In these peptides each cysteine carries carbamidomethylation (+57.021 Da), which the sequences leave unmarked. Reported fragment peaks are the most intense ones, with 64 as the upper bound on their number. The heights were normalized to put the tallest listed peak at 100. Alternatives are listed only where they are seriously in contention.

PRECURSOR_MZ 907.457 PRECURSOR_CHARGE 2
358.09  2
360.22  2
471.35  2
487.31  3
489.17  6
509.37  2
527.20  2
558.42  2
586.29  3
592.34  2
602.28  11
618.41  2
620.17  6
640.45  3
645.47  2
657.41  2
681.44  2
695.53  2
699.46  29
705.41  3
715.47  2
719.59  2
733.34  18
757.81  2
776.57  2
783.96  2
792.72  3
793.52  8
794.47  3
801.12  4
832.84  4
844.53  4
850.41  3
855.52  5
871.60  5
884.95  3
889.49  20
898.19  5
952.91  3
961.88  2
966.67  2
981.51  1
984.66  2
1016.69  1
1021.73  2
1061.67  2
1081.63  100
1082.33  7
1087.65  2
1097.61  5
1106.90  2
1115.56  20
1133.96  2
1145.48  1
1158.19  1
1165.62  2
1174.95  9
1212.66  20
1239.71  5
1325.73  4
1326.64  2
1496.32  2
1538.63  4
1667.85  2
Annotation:
m/z 699.46: y6
m/z 855.52: y8 +GV
m/z 984.66: y9 +E
m/z 1081.63: y10 +P
m/z 1212.66: y11 +M
m/z 360.22: b3 +MID
m/z 733.34: b6 +ELM
m/z 1115.56: b10
m/z 1538.63: b14
m/z 1667.85: b15 +E
m/z 715.47: b6-H2O
m/z 1097.61: b10-H2O
m/z 705.41: a6
m/z 602.28: b5 or y5
Rank 1: MIDELMPEGVPINVEK (secure, 99%)
PTMs: none
Chemical formula: C79H132N18O26S2
Theoretical neutral mass: 1812.9002 Da
Share of listed intensity explained: 58%
Cleavages seen: 8 of 15
Protein match: Regulatory protein MsrR (msrR, Q931S1)
Position in protein: 174-189
Protein's organism: Staphylococcus aureus

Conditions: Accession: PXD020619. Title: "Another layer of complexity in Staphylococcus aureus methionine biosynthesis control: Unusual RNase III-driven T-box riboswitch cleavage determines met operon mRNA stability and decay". Species sampled: Staphylococcus aureus subsp. aureus str. Newman. Recorded for this sample: strain: Newman; material: cells; medium: chemically defined medium without methionine; treatment: methionine addition after methionine deprivation; dose: 10 mM methionine. Proteolysis was carried out with trypsin. Fragment tolerance: 0.5 m/z.